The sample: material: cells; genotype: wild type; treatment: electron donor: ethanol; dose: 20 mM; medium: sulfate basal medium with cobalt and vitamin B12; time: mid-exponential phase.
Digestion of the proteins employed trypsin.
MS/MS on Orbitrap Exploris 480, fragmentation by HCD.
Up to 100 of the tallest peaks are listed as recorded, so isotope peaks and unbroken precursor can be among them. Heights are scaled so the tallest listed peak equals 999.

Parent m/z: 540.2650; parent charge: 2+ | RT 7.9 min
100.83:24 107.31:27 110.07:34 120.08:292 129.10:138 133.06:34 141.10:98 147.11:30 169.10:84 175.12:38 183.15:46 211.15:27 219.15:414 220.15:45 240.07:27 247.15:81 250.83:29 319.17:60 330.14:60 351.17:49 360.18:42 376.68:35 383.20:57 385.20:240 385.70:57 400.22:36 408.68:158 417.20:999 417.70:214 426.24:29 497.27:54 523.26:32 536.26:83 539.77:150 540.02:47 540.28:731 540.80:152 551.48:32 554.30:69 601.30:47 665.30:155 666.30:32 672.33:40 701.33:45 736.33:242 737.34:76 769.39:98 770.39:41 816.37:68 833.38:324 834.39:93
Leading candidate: FVPAEKQM(ox)N [0.95]
Molecular formula: C47H74N12O15S
Theoretical neutral mass: 1078.5117 Da
Precursor mass error: +3.4 ppm
Source protein: Branched chain amino acid ABC transporter substrate-binding protein (C3Y92_10800, A0A4P6HKD2)
Position in protein: 380-388
Observed mass: 1078.515 Da
Annotated peaks: 417.20 is y7++ | 219.15 is a2 | 833.38 is y7 | 120.08 is Imm-F | 736.33 is y6 | 385.20 is y7-CH4SO++ | 417.70 is y7++ 13C | 408.68 is y7-NH3++ | 665.30 is y5 | 141.10 is int(PA-CO) | 769.39 is y7-CH4SO | 834.39 is y7 13C | 169.10 is int(PA) | 536.26 is y4 | 247.15 is b2 | 737.34 is y6 13C | 554.30 is int(PAEKQ) | 816.37 is y7-NH3 | 385.70 is y7-CH4SO++ 13C | 601.30 is y5-CH4SO | 220.15 is a2 13C | 701.33 is int(PAEKQM(ox)) | 770.39 is y7-CH4SO 13C | 133.06 is y1 | 666.30 is y5 13C | 426.24 is int(PAEK)